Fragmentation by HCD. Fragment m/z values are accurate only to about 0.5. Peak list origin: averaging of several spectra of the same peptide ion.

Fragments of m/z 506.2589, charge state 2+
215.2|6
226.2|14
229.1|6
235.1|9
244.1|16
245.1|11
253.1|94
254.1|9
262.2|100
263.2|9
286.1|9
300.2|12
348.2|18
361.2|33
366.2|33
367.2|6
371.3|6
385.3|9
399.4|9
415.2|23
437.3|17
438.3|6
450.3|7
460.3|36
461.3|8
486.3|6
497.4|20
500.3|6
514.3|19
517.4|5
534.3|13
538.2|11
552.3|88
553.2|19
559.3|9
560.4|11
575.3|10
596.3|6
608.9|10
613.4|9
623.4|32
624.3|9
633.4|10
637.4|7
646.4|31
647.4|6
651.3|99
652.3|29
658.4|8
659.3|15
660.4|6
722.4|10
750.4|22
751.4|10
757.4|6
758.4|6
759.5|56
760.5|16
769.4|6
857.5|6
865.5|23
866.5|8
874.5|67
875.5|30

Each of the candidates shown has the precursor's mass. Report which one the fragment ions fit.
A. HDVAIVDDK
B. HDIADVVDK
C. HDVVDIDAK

HDIADVVDK, choice B.

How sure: 0.99
Matched peaks: {"y2": 262.2, "y3": 361.2, "y4": 460.3, "y5": 575.3, "y6": 646.4, "y7": 759.5, "y8": 874.5, "b2": 253.1, "b3": 366.2, "b4": 437.3, "b5": 552.3, "b6": 651.3, "b7": 750.4, "b8": 865.5, "y2-H2O": 244.1, "y7-H2O^2": 371.3, "y8-NH3": 857.5, "b2-H2O": 235.1, "b3-H2O": 348.2, "b5-H2O": 534.3, "b6-H2O": 633.4, "a7": 722.4, "precursor-H2O^2": 497.4, "b3 iso1": 367.2, "b4 iso1": 438.3, "y4 iso1": 461.3, "b5 iso1": 553.2, "y6 iso1": 647.4, "b6 iso1": 652.3, "b7 iso1": 751.4, "y7 iso1": 760.5, "b8 iso1": 866.5, "y8 iso1": 875.5}